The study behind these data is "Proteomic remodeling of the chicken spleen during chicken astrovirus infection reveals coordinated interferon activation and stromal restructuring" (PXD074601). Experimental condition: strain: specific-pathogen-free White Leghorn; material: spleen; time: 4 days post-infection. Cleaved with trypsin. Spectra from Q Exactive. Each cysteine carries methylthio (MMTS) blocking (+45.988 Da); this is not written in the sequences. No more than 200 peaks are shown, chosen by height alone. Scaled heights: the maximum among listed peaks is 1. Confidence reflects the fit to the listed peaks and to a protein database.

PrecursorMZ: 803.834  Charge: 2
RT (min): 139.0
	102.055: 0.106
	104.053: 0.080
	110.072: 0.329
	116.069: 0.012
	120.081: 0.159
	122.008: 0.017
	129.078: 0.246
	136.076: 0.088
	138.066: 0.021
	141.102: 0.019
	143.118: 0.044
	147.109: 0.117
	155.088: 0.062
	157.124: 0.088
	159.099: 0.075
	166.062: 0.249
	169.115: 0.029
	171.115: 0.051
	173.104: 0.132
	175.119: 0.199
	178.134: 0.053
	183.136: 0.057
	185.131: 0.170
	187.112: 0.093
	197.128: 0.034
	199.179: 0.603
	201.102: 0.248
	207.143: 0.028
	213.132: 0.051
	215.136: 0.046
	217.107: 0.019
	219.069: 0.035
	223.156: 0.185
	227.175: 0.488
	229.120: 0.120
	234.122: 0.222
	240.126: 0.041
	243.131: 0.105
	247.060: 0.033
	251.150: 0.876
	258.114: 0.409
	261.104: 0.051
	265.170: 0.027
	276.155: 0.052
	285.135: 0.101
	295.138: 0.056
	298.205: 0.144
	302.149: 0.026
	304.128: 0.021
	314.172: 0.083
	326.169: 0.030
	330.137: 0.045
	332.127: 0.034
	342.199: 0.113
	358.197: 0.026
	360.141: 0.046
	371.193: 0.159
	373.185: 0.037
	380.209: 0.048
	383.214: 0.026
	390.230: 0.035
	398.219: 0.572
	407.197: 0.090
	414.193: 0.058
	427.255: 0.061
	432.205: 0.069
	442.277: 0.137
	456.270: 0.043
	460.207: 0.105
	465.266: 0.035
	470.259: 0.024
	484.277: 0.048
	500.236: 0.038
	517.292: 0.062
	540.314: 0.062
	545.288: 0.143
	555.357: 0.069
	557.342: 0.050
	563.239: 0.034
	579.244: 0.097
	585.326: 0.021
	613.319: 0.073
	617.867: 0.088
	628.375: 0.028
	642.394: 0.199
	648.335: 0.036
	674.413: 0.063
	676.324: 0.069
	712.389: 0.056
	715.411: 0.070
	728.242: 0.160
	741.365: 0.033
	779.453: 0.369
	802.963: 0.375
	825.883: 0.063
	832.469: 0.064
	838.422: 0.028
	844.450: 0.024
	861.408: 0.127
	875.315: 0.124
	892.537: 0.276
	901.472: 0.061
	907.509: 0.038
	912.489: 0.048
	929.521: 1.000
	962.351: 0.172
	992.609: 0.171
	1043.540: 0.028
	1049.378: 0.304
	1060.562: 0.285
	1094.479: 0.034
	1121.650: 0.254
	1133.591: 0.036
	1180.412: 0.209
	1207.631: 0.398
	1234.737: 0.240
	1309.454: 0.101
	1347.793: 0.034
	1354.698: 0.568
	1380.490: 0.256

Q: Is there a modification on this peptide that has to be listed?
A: No modifications to list.

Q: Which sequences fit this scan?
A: LLAEMSSFCGDMEK
ID confidence: high

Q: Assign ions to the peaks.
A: Imm-E = 102.06, Imm-M = 104.05, Imm-F = 120.08, a2 = 199.18, b2 = 227.18, y2 = 276.16, internal LAE = 314.17, internal AEM = 332.13, y3 = 407.20, b4 = 427.26, y5 = 579.24, y6 = 728.24, b8-H2O = 861.41, y7 = 875.32, y8 = 962.35, y9 = 1049.38, y10 = 1180.41, y11 = 1309.45, y12 = 1380.49
Likely co-fragmented peptide: LHFFMPGFAPLTAR (2+, m/z 802.92): y1 = 175.12, b2 = 251.15, b3 = 398.22, b4 = 545.29, y5 = 557.34, y6 = 628.38, b5 = 676.32, y8 = 832.47, y9 = 929.52, y10 = 1060.56, y11 = 1207.63, y12 = 1354.70